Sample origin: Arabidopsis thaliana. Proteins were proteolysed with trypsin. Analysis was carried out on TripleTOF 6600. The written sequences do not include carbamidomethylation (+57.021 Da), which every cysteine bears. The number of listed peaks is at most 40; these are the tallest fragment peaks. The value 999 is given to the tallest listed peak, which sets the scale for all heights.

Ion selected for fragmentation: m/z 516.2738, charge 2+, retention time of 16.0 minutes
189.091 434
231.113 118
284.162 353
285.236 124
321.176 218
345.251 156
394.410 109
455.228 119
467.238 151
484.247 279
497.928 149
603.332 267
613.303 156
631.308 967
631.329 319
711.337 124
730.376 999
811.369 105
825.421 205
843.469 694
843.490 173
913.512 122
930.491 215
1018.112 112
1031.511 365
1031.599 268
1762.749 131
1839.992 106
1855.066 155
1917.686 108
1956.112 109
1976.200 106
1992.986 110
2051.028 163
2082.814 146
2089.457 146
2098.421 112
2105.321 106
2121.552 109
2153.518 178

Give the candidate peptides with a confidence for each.
TSIVFAHEK
Assignment confidence: confident, 99%
Alternative assignments: none found

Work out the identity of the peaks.
284.16 b3-H2O
484.25 y4
613.30 y5-H2O
631.33 y5
730.38 y6
843.47 y7
930.49 y8

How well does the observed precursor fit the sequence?
Compared with the calculated m/z (516.2796), the error amounts to -11.3 ppm.

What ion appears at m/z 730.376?
The peak at m/z 730.376 belongs to y6, i.e. the last 6 residues (VFAHEK), charge 1+.